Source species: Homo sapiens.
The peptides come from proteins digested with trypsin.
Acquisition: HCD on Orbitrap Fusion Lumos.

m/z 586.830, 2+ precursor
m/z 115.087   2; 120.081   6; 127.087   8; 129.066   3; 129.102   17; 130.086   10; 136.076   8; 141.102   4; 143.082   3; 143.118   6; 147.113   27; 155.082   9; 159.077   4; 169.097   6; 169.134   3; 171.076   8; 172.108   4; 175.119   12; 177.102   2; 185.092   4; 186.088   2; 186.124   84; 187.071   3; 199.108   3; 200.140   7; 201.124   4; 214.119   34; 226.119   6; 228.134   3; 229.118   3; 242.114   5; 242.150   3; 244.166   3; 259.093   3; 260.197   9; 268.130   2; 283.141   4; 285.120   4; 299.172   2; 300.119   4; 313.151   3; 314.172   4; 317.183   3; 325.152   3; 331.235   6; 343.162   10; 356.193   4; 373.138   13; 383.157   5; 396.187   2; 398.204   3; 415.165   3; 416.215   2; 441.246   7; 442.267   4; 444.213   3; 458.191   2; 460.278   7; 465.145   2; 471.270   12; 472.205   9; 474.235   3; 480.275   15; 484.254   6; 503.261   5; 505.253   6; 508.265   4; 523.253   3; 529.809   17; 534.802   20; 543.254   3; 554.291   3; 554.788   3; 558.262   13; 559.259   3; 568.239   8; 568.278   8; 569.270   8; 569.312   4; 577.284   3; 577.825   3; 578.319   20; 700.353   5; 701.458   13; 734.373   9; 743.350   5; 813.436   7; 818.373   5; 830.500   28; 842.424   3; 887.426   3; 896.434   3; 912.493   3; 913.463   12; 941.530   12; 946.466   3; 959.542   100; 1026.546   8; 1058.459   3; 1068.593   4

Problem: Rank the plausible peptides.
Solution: NVQ(+0.98)ELKEAIK
Reliability: almost certain
Also possible: none found

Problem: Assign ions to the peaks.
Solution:
y1	147.113
y2	260.197
y3	331.235
y4	460.278
y6	701.458
y7	830.500
y8	959.542
y8++	480.275
y9++	529.809
b2	214.119
b3	343.162
b4	472.205
b7	842.424
b8	913.463
b9	1026.546
y1-H2O	129.102
y1-NH3	130.086
y4-H2O	442.267
y8-H2O	941.530
y8-H2O++	471.270
b3-H2O	325.152
b8-NH3	896.434
a2	186.124
precursor-H2O++	577.825
precursor-NH3++	578.319
int. VQ(+0.98)-CO	201.124
int. VQ(+0.98)	229.118
int. Q(+0.98)E	259.093
int. EAI	314.172

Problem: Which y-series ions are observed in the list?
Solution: y1, y2, y3, y4, y6, y7, y8 and y9.

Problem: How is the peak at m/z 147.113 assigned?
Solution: m/z 147.113 is assigned as y1, that is, the last residue (K), charge 1+.

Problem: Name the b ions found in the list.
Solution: b2, b3, b4, b7, b8 and b9.